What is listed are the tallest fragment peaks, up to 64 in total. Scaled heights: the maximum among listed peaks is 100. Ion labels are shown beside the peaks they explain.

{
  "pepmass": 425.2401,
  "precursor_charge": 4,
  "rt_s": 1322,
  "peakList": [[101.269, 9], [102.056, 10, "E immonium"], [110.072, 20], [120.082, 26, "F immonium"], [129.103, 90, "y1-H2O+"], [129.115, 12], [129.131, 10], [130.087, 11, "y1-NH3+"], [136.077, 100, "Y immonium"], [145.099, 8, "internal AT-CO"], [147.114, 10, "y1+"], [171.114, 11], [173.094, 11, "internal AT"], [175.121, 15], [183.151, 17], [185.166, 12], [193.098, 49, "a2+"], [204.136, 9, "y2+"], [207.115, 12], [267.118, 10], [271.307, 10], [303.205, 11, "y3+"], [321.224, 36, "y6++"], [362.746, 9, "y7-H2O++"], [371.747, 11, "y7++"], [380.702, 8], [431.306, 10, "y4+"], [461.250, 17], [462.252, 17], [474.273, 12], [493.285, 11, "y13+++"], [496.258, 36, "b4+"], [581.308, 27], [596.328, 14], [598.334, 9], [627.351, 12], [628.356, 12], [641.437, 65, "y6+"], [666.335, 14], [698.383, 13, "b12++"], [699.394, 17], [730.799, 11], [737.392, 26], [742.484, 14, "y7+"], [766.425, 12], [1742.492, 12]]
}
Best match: GYKFPEYATPIKVGK 0.99
PTMs: none
Calculated mass: 1696.9188 Da
Precursor mass error: +7.3 ppm
Bond coverage: 8 of 14
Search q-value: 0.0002
Source protein: Ferredoxin-NADP+ reductase (DEACI_2509, A0A8S0VXP4)
Protein positions: 267-281
Measured neutral mass: 1696.931 Da
Residues whose order the peaks leave open: G1-Y2, K3-F4, P5-A8, P10-I11

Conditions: Sample species: Acididesulfobacillus acetoxydans. The sample: strain: DSM 29876; material: cells; medium: anoxic basal medium with glycerol and yeast extract; time: mid-exponential phase; treatment: sulfate as electron acceptor (20 mM sulfate). Proteins were cut into peptides with trypsin. Which instrument and fragmentation? Orbitrap Exploris 480 and HCD.